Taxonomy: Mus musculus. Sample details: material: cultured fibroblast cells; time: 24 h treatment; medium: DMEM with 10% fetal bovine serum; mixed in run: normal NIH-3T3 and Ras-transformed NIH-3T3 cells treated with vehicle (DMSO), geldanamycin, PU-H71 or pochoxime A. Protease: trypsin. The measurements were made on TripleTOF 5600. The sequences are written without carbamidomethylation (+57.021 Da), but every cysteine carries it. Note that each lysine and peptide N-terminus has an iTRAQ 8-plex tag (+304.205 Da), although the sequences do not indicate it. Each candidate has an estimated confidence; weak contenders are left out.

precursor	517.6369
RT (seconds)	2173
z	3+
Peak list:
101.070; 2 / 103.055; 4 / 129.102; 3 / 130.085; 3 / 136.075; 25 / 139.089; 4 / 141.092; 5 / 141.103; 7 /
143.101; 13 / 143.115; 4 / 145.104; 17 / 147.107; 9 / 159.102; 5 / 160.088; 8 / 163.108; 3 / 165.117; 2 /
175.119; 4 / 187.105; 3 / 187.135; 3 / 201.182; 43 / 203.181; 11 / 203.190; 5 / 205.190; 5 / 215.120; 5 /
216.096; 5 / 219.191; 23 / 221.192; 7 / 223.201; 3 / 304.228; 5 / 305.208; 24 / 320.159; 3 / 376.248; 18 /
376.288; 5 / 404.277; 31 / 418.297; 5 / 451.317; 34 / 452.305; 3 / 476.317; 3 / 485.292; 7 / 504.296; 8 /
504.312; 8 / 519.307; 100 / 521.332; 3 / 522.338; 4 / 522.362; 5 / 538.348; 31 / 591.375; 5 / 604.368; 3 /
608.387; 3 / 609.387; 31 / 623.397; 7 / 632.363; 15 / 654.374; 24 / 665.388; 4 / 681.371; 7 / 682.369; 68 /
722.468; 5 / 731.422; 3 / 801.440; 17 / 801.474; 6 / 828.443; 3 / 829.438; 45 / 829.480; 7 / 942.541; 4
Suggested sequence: VDYFIASK, 0.99
Modifications: only the fixed ones
Bonds covered: 7 of 7
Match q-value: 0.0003
Protein match: Translocation protein SEC62 (Sec62, Q8BU14)
Position in protein: 44-51
Protein's organism: Mus musculus
Measured neutral mass: 1549.889 Da
Stretches of unproven order: none
Explained peaks: b(2) 519.307, b(3) 682.369, b(4) 829.438, y(1) 451.317, y(2) 538.348, b(1) 404.277, y(3) 609.387, Y immonium 136.075, a(3) 654.374, a(4) 801.440, a(1) 376.288, y(3)-H2O 591.375, y(4) 722.468